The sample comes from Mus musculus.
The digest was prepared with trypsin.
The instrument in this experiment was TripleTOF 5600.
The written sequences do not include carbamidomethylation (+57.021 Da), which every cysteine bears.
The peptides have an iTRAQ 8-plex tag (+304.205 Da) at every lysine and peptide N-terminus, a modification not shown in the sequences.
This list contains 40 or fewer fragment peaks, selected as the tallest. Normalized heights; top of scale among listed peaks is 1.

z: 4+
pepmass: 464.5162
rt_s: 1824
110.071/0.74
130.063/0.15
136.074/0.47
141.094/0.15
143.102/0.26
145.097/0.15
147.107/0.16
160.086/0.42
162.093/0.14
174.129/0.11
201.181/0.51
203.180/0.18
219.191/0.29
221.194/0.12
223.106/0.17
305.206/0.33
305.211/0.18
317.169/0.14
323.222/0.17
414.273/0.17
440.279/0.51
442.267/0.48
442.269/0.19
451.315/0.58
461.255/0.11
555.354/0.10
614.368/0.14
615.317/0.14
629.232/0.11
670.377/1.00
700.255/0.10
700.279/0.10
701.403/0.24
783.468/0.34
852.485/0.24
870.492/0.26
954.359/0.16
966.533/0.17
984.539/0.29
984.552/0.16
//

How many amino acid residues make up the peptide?
Peptide length = 11 residues.

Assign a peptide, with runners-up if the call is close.
#1 HLDLSNVASYK (0.99)

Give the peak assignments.
ion	m/z
y1 +K	451.32
y2 +Y	614.37
y3 +S	701.40
b1 +H	442.27
b2 +L	555.35
b3 +D	670.38
b4 +L	783.47
b5 +S	870.49
b6 +N	984.54
b5-H2O	852.49
b6-H2O	966.53
a1	414.27
immonium H	110.07
immonium Y	136.07
tag ion	305.21

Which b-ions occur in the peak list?
b1, b2, b3, b4, b5 and b6.

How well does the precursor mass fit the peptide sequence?
The error is -5.6 ppm, given a calculated m/z of 464.5188.

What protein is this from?
Protein kinase C and casein kinase substrate in neurons protein 2 (Pacsin2, Q9WVE8), residues 254 to 264.

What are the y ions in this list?
y1, y2 and y3.